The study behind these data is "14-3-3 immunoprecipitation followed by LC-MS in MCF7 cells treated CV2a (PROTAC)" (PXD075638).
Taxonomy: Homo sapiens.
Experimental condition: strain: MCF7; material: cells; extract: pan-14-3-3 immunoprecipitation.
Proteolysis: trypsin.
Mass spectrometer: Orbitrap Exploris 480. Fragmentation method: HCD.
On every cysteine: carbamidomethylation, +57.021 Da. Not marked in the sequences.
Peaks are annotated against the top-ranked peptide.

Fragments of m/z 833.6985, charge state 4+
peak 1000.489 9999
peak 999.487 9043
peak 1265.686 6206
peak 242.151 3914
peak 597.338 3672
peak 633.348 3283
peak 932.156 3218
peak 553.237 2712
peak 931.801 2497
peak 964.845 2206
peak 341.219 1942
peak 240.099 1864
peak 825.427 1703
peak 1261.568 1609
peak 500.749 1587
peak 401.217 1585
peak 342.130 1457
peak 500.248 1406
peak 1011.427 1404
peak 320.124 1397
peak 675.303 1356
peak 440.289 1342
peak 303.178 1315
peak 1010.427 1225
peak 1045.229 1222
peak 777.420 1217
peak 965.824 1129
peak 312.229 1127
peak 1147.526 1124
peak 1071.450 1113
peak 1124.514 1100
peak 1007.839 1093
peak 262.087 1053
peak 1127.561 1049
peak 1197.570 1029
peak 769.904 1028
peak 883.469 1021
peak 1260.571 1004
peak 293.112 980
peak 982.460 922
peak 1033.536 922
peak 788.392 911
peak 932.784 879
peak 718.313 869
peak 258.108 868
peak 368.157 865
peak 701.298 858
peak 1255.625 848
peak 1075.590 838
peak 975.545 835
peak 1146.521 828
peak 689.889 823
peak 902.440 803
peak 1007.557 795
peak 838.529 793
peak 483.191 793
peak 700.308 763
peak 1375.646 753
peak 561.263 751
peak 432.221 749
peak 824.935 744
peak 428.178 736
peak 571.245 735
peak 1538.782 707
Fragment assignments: 312.23: b3, 341.22: VLQ internal, 401.22: y3, 428.18: PSQD internal, 440.29: b4, 597.34: y5, 633.35: y11^2, 689.89: y12^2, 769.90: y13^2, 825.43: y14-NH3^2, 838.53: y7, 883.47: y15^2, 931.80: y25^3, 964.85: y26^3, 975.55: y17^2, 1045.23: y28^3, 1075.59: y19^2, 1265.69: y11
Proposed peptide: VVLQVACGAFHSLALVQCLPSQDLKPVPER
Est. probability: 0.90
Lower-ranked matches: none
PTMs: only the fixed ones; Molecular formula: C148H243N41O42S2; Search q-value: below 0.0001; Species: Homo sapiens; Observed mass: 3330.765 Da
Probably mixed in: EQQNAFYEILNM[+15.9949]PNLNEEQR [z=3] - 258.11: b2, 303.18: y2, 432.22: y3, 561.26: y4, 571.25: b5, 675.30: y5, 718.31: b6, 788.39: y6, 902.44: y7, 999.49: y8, 1010.43: b8, 1146.52: y9, 1260.57: y10